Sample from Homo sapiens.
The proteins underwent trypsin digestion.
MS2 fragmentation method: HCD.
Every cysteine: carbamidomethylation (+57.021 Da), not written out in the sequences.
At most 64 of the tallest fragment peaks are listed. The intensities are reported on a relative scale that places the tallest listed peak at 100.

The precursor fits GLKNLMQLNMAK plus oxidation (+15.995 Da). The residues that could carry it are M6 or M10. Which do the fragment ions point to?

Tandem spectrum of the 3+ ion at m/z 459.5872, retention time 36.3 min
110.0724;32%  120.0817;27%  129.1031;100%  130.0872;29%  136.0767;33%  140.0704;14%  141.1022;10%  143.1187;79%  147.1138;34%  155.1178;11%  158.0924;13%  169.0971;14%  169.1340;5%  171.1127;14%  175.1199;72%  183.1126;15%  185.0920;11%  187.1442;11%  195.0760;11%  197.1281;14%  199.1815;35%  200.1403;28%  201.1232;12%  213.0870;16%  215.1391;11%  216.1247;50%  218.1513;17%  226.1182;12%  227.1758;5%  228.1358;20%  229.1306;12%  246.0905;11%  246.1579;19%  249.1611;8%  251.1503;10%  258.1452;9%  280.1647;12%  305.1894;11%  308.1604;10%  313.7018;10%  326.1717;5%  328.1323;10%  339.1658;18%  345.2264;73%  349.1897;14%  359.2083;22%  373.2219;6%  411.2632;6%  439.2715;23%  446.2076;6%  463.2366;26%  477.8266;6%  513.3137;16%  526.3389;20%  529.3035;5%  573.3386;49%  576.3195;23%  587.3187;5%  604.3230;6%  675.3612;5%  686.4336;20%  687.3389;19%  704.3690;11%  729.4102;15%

Agreement with y3 at 349.1897, y4 at 463.2366 and y5 at 576.3195 is found for M6 but not for M10. So it is M6: GLKNLM(ox)QLNMAK.

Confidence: 99%
What each peak is:
129.1031	y1-18
130.0872	y1-17
141.1022	b3-18^2+
143.1187	a2
147.1138	y1
171.1127	b2
200.1403	y2-18
201.1232	y2-17
218.1513	y2
349.1897	y3
446.2076	y4-17
463.2366	y4
526.3389	b5
576.3195	y5
704.3690	y6